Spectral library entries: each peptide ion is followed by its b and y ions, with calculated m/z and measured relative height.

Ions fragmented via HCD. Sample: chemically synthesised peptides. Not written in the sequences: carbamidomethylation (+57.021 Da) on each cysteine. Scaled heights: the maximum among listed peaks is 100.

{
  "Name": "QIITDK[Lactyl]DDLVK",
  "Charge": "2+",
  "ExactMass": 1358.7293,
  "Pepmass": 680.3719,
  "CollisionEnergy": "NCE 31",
  "peaks": [[1005.51, 100, "y8"], [1118.59, 86, "y9"], [147.11, 86, "y1"], [242.15, 73, "b2"], [904.46, 56, "y7"], [789.44, 33, "y6"], [589.32, 28, "y5"], [355.23, 27, "b3"], [474.29, 21, "y4"], [359.27, 20, "y3"], [246.18, 15, "y2"], [503.26, 13, "y8^2+"], [386.22, 8, "b6^2+"], [501.24, 8, "b8^2+"], [452.73, 6, "y7^2+"], [1231.68, 5, "y10"], [571.31, 3, "b5"], [1001.48, 2, "b8"], [607.32, 1, "b10^2+"], [456.28, 1, "b4"], [886.45, 1, "b7"]]
}

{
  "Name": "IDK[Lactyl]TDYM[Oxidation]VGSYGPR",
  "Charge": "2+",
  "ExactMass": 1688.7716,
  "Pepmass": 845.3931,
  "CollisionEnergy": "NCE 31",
  "peaks": [[175.12, 100, "y1"], [636.31, 98, "y6"], [429.23, 59, "b3"], [735.38, 43, "y7"], [329.19, 40, "y3"], [882.41, 36, "y8"], [229.12, 26, "b2"], [579.29, 25, "y5"], [272.17, 17, "y2"], [492.26, 11, "y4"], [530.28, 11, "b4"], [645.31, 8, "b5"], [1160.50, 7, "y10"], [731.34, 7, "y12^2+"], [523.24, 6, "y9^2+"], [808.37, 5, "b6"], [1045.48, 2, "y9"], [955.41, 2, "b7"]]
}

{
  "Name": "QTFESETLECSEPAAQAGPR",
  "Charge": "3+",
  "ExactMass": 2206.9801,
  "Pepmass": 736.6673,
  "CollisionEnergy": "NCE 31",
  "peaks": [[767.42, 100, "y8"], [175.12, 50, "y1"], [384.21, 40, "y8^2+"], [983.49, 16, "y10"], [823.35, 12, "b7"], [599.33, 11, "y6"], [400.23, 10, "y4"], [670.36, 10, "y7"], [506.22, 10, "b4"], [896.46, 8, "y9"], [528.29, 8, "y5"], [329.19, 7, "y3"], [1143.52, 7, "y11"], [936.43, 5, "b8"], [722.30, 5, "b6"], [165.10, 3, "y3^2+"], [1272.56, 2, "y12"], [1225.50, 2, "b10"], [377.18, 2, "b3"], [1312.54, 2, "b11"], [230.11, 2, "b2"], [272.17, 1, "y2"], [808.37, 1, "y15^2+"], [264.65, 1, "y5^2+"], [572.26, 1, "y11^2+"]]
}

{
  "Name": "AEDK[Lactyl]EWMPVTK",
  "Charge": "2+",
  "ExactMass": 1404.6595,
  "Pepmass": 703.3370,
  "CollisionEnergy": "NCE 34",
  "peaks": [[444.28, 100, "y4"], [248.16, 36, "y2"], [890.44, 26, "y7"], [761.40, 25, "y6"], [575.32, 24, "y5"], [201.09, 21, "b2"], [1205.59, 13, "y9"], [147.11, 11, "y1"], [516.23, 6, "b4"], [1090.56, 6, "y8"], [347.23, 6, "y3"], [645.27, 5, "b5"], [831.35, 4, "b6"], [962.39, 3, "b7"], [316.11, 3, "b3"], [545.78, 2, "y8^2+"]]
}

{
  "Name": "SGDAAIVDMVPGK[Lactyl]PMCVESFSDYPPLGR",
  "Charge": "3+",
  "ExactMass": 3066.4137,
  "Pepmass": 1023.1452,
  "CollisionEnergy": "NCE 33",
  "peaks": [[702.39, 100, "y6"], [539.33, 91, "y5"], [1267.60, 35, "y11"], [1138.55, 34, "y10"], [402.16, 33, "b5"], [904.45, 26, "y8"], [331.12, 24, "b4"], [260.09, 21, "b3"], [442.28, 21, "y4"], [1051.52, 15, "y9"], [232.14, 14, "y2"], [657.32, 14, "b13^2+"], [175.12, 13, "y1"], [817.42, 12, "y7"], [1366.66, 10, "y12"], [515.25, 7, "b6"], [145.06, 4, "b2"], [614.31, 3, "b7"], [1313.64, 3, "b13"], [270.17, 3, "y5^2+"], [345.22, 2, "y3"], [1277.09, 2, "y22^2+"], [1541.73, 2, "b15"]]
}

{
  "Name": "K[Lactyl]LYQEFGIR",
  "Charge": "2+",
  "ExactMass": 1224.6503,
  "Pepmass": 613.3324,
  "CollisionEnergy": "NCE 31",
  "peaks": [[912.46, 100, "y7"], [314.21, 34, "b2"], [749.39, 30, "y6"], [1025.54, 25, "y8"], [175.12, 22, "y1"], [492.29, 22, "y4"], [621.34, 21, "y5"], [477.27, 17, "b3"], [345.22, 12, "y3"], [288.20, 5, "y2"], [605.33, 4, "b4"], [1051.55, 2, "b8"], [513.27, 1, "y8^2+"], [734.37, 1, "b5"], [456.73, 1, "y7^2+"], [311.17, 1, "y5^2+"], [375.20, 1, "y6^2+"], [246.65, 1, "y4^2+"], [881.44, 1, "b6"], [441.22, 1, "b6^2+"]]
}

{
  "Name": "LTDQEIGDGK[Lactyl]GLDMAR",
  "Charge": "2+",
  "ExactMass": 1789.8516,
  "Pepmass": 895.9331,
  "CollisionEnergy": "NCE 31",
  "peaks": [[1091.52, 100, "y10"], [1204.60, 48, "y11"], [662.33, 47, "y6"], [587.27, 37, "b5"], [919.47, 35, "y8"], [215.14, 31, "b2"], [377.20, 29, "y3"], [492.22, 21, "y4"], [175.12, 19, "y1"], [1333.64, 17, "y12"], [605.31, 14, "y5"], [246.16, 12, "y2"], [330.17, 11, "b3"], [1034.49, 10, "y9"], [1129.54, 7, "b10"], [731.35, 7, "y13^2+"], [602.80, 6, "y11^2+"], [458.22, 5, "b4"], [757.37, 3, "b7"], [862.45, 3, "y7"], [1461.70, 2, "y13"], [1576.73, 1, "y14"], [650.32, 1, "b12^2+"], [839.39, 1, "y15^2+"]]
}

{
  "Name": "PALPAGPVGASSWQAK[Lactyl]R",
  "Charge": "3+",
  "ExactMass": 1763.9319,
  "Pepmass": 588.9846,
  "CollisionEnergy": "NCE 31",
  "peaks": [[507.29, 100, "b6"], [760.41, 90, "y5"], [169.10, 74, "b2"], [175.12, 67, "y1"], [446.27, 54, "y3"], [1062.53, 50, "y9"], [574.33, 41, "y4"], [934.47, 29, "y7"], [282.18, 28, "b3"], [703.41, 18, "b8"], [1005.51, 18, "y8"], [847.44, 15, "y6"], [375.24, 10, "y2"], [450.27, 9, "b5"], [581.30, 7, "y10^2+"], [1161.60, 7, "y10"], [834.45, 6, "y16^2+"], [831.47, 5, "b10"], [742.39, 5, "y14^2+"], [629.83, 5, "y11^2+"], [223.64, 3, "y3^2+"], [424.22, 3, "y6^2+"], [918.50, 3, "b11"], [1191.62, 1, "b13"], [1315.68, 1, "y12"], [467.74, 1, "y7^2+"], [287.67, 1, "y4^2+"], [604.35, 1, "b7"]]
}

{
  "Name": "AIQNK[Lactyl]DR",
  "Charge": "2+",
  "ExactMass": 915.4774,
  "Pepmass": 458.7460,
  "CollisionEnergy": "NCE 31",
  "peaks": [[732.36, 100, "y5"], [604.30, 53, "y4"], [185.13, 27, "b2"], [175.12, 23, "y1"], [490.26, 14, "y3"], [290.15, 13, "y2"], [366.69, 8, "y5^2+"], [423.23, 7, "y6^2+"], [313.19, 5, "b3"], [427.23, 3, "b4"], [314.18, 1, "b5^2+"], [627.35, 1, "b5"], [302.66, 1, "y4^2+"], [845.45, 1, "y6"]]
}

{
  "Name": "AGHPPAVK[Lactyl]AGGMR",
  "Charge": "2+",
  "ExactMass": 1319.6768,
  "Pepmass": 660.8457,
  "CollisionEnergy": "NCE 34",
  "peaks": [[1055.57, 100, "y10"], [528.29, 77, "y10^2+"], [266.12, 50, "b3"], [958.51, 44, "b10"], [958.51, 44, "y9"], [479.76, 18, "b10^2+"], [479.76, 18, "y9^2+"], [861.46, 7, "y8"], [691.36, 6, "y6"], [363.18, 5, "b4"], [363.18, 5, "y3"], [790.42, 5, "y7"], [175.12, 5, "y1"], [596.82, 4, "y11^2+"], [491.24, 3, "y5"], [420.20, 2, "y4"], [266.14, 1, "b6^2+"]]
}